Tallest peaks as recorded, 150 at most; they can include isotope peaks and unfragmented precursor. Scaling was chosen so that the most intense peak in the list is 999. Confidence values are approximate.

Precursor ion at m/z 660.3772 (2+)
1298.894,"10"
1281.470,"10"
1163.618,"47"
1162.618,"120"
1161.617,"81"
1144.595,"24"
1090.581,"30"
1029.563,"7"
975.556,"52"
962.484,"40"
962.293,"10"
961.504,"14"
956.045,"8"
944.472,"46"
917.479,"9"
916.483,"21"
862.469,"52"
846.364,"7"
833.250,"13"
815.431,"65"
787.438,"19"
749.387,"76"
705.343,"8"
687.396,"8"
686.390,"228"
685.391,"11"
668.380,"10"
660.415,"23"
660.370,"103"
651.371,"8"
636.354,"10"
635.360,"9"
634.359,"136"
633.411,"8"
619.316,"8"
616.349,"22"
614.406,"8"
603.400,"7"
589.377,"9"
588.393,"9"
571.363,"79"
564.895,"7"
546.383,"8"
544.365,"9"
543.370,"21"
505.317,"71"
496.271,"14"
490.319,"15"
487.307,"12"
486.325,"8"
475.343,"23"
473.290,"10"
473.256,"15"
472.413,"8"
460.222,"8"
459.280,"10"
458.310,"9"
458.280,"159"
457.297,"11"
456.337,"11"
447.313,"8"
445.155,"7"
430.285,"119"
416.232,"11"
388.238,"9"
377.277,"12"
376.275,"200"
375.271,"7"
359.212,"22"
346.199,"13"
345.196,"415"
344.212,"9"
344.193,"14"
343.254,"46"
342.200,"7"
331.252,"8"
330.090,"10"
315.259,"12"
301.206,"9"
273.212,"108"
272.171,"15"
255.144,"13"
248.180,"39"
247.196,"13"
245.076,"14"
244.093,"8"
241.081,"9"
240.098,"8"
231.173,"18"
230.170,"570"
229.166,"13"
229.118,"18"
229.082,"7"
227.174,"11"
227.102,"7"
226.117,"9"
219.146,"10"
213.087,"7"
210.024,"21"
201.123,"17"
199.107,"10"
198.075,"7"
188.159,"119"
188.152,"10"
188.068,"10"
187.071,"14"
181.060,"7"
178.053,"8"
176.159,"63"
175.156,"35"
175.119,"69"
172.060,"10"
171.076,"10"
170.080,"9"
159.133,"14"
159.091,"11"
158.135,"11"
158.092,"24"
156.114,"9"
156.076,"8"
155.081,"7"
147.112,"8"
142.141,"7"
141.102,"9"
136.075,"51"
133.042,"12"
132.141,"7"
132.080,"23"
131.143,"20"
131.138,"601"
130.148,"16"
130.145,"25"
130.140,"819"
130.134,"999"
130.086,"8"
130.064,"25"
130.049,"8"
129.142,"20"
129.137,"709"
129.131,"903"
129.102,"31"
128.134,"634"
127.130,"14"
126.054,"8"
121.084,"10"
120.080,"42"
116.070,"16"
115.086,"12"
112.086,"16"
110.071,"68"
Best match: (tmt)-DILDEEK(tmt) 99%
Modified residues: a TMT 6/10/11-plex tag on the N-terminus and a TMT 6/10/11-plex tag on K7
Molecular formula: C52[13C]8H100N10[15N]2O20
Theoretical neutral mass: 1318.7386 Da
Error: +1.0 ppm
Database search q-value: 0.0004
From protein: HEAT repeat-containing protein 1 (HEATR1, Q9H583)
Location: 1276-1282
Protein's organism: Homo sapiens
Fragment matches:
mz,ion
127.130,tag reporter
128.134,tag reporter
129.131,tag reporter
129.137,tag reporter
129.142,tag reporter
130.134,tag reporter
130.140,tag reporter
130.145,tag reporter
130.148,tag reporter
131.138,tag reporter
131.143,tag reporter
132.141,tag reporter isotope
201.123,internal LD-CO
227.174,internal IL
229.118,internal LD
230.170,whole tag
231.173,whole tag isotope
245.076,internal DE
342.200,internal ILD
345.196,b1
346.199,b1 isotope
376.275,y1
377.277,y1 isotope
430.285,a2
458.280,b2
459.280,b2 isotope
487.307,y2-H2O
505.317,y2
543.370,a3
571.363,b3
616.349,y3-H2O
634.359,y3
635.360,y3 isotope
651.371,parent-H2O++
660.370,parent++
668.380,b4-H2O
686.390,b4
687.396,b4 isotope
749.387,y4
787.438,a5
815.431,b5
862.469,y5
916.483,a6
917.479,a6 isotope
944.472,b6
975.556,y6

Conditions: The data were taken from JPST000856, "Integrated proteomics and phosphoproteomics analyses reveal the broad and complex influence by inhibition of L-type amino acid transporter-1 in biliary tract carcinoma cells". The specimen is from Homo sapiens. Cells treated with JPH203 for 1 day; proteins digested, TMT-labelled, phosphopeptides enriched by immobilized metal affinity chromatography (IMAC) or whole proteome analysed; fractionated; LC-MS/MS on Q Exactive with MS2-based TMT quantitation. Experimental condition: strain: KKU-100; material: biliary tract cancer cells; extract: whole proteome. The digest was prepared with trypsin. Instrument: Q Exactive.